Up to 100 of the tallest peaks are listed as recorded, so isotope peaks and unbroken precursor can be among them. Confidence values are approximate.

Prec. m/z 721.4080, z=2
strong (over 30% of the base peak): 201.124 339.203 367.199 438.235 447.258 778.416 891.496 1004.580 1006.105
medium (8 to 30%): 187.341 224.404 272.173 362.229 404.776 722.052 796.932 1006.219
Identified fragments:
339.203 a4
367.199 b4
438.235 b5
447.258 y4
778.416 y7
891.496 y8
1004.580 y9
Candidate sequences:
#1 (-17.03)-QAAIALLTMVVNSK | highly likely
Modified residues: cyclisation to pyroglutamate on the N-terminus
Molecular formula: C64H112N16O19S
Explained intensity: 62%
Bonds covered: 5 of 13
Protein: Nuclear cap-binding protein complex subunit 1 (STO1, P34160)
Observed mass: 1440.801 Da

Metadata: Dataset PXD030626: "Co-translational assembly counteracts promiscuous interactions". Origin (species): Saccharomyces cerevisiae. Sample conditions: material: affinity pull-down eluate. The peptides result from digestion with trypsin. The spectra were recorded on Orbitrap Fusion Lumos. Fragments with a clear isotope pattern were recalculated as singly charged ions.